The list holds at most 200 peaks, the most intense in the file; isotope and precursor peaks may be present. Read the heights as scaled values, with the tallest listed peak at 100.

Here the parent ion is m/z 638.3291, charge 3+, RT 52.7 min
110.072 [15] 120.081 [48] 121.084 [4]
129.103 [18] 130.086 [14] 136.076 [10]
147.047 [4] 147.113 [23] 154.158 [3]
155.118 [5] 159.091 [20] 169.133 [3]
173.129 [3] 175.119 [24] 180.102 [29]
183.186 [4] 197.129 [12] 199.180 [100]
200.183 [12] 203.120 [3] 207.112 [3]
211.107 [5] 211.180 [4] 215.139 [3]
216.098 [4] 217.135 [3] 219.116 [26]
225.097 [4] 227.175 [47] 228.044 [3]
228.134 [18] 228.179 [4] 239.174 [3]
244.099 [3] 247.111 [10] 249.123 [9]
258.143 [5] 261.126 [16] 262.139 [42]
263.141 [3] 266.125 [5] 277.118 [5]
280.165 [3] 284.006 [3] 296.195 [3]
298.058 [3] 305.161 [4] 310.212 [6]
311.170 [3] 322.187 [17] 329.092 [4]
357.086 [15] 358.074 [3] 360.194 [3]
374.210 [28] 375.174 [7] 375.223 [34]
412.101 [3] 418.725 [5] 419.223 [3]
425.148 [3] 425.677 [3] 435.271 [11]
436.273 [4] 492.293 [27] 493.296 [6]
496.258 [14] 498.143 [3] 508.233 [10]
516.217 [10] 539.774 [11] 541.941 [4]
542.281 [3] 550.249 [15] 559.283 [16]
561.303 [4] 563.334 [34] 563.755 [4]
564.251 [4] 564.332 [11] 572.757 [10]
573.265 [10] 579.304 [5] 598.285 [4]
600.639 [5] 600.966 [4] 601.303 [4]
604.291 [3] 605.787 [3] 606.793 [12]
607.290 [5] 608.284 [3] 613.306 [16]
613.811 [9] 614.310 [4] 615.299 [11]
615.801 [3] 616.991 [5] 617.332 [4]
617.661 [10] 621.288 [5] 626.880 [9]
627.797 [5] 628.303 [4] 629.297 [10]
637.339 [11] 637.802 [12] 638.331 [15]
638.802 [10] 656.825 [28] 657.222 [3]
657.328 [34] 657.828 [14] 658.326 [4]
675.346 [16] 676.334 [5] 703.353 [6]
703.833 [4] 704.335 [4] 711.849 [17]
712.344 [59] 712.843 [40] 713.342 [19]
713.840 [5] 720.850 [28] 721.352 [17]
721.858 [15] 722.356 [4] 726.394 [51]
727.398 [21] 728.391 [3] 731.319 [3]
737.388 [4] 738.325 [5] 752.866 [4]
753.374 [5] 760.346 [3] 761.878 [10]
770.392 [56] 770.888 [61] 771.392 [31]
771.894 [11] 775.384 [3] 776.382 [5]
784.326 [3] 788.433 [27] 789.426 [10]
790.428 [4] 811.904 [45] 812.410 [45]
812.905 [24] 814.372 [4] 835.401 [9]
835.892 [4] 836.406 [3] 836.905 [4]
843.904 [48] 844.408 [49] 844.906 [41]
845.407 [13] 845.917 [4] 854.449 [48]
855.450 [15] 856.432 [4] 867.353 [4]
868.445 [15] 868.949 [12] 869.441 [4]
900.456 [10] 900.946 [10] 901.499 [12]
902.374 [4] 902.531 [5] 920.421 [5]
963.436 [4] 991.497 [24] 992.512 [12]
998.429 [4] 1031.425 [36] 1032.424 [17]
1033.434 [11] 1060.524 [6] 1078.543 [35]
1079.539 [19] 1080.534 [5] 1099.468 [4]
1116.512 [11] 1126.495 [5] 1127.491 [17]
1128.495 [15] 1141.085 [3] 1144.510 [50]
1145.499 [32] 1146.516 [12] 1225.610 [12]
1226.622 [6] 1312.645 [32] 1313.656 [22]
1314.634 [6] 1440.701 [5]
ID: ILM[Oxidation]VQSFSHQYAGIFR, probability 0.99
Modified residues: oxidation on M3 | Elemental formula: C88H133N23O23S | Calculated mass: 1911.9665 Da | Precursor mass error: -0.6 ppm | Intensity explained: 62% | Protein match: Calpain-13 (CAPN13, Q6MZZ7) | Position in protein: 112-127 | Protein's organism: Homo sapiens
Annotated peaks:
y1 175.119
y2 322.187
y3 435.271
y4 492.293
y5 563.334
y6 726.394
y7 854.449
y8^2 496.258
y9 1078.543
y9^2 539.774
y10 1225.610
y10^2 613.306
y11 1312.645
y11^2 656.825
y12 1440.701
y12^2 720.850
y13^2 770.392
y14^2 843.904
y15^2 900.456
b2 227.175
b3 374.210
y2-17 305.161
y9-18 1060.524
y12-18^2 711.849
y12-17^2 712.344
y13-17^2 761.878
y14-64^2 811.904
y14-17^2 835.401
y15-64^2 868.445
b3-64 310.212
a2 199.180
prec^3 638.331
int(QS) 216.098
int(M[Oxidation]V-28) 219.116
int(SH) 225.097
int(VQ) 228.134
int(M[Oxidation]V) 247.111
int(LM[Oxidation]) 261.126
int(HQ) 266.125
int(LM[Oxidation]V) 360.194
int(SHQY) 516.217
imm H 110.072
imm F 120.081
imm Y 136.076
imm F 13C 121.084
a2 13C 200.183
b2 13C 228.179
y3 13C 436.273
y4 13C 493.296
y5 13C 564.332
y10^2 13C 613.811
y10^2 13C2 614.310
y11^2 13C 657.328
y11^2 13C2 657.828
y11^2 13C3 658.326
y12-17^2 13C 712.843
y12-17^2 13C2 713.342
y12-17^2 13C3 713.840
y12^2 13C 721.352
y12^2 13C2 721.858
y12^2 13C3 722.356
y6 13C 727.398
y13^2 13C 770.888
y13^2 13C2 771.392
y13^2 13C3 771.894
y14-64^2 13C 812.410
y14-64^2 13C2 812.905
y14^2 13C 844.408
y14^2 13C2 844.906
y14^2 13C3 845.407
y7 13C 855.450
y15-64^2 13C 868.949
y9 13C 1079.539
y9 13C2 1080.534
y10 13C 1226.622
y11 13C 1313.656

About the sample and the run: Source species: Homo sapiens. For digestion, trypsin was used. Fragment ions were generated by HCD.